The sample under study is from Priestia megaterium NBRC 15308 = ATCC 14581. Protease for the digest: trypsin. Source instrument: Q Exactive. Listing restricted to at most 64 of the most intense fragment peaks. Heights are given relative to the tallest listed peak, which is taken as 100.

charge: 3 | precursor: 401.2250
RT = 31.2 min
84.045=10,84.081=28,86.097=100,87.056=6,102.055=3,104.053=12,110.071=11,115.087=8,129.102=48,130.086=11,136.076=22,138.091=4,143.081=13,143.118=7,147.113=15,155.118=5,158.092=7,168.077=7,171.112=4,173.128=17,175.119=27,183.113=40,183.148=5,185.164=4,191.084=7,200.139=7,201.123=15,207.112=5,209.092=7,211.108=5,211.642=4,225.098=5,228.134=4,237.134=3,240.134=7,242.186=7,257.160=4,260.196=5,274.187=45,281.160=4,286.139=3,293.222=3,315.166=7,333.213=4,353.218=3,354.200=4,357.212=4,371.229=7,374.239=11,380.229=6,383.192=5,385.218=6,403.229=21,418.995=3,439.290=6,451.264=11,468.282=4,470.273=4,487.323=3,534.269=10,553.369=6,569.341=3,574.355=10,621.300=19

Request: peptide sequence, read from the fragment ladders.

The precursor ion (m/z 401.2250, charge 3+) has a neutral mass of 1200.653 Da.

y fragments, read from the C-terminus, starting with one water and one proton (19.018):
y1 175.119: +156.101 = R
y2 274.187: +99.068 = V
y3 403.229: +129.042 = E
y4 534.269: +131.040 = M
y5 621.300: +87.031 = S
MH+ minus the last y ion: 580.36 = residues left unassigned

b series, N-terminal residue first, counted from a proton (1.007):
b2 242.186: +241.179 = perhaps K + L/I (order unknown)
b3 371.229: +129.043 = E
b4 468.282: +97.053 = P

Between the cleavages of b 468.282 and y 621.300, by the precursor mass: 113.09 = L/I

Together the steps give <241.179>EPLSMEVR, with each open stretch written as its mass. L stands for leucine or isoleucine, which have the same mass.

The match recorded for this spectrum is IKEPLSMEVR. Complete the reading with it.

241.179 Da is IK, whose residues add up to 241.179.
Whole peptide: calculated 1200.654 Da, measured 1200.653.

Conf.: secure, 99%
Interpreted peaks:
y1	175.119
y2	274.187
y3	403.229
y4	534.269
y5	621.300
b2	242.186
b3	371.229
b4	468.282
y1-17	158.092
y2-17	257.160
y3-18	385.218
b3-18	353.218
b3-17	354.200
internal LS-28	173.128
internal LS-18	183.113
internal LS	201.123
immonium E-18	84.045
immonium K-17	84.081
immonium L/I	86.097
immonium E	102.055
immonium M	104.053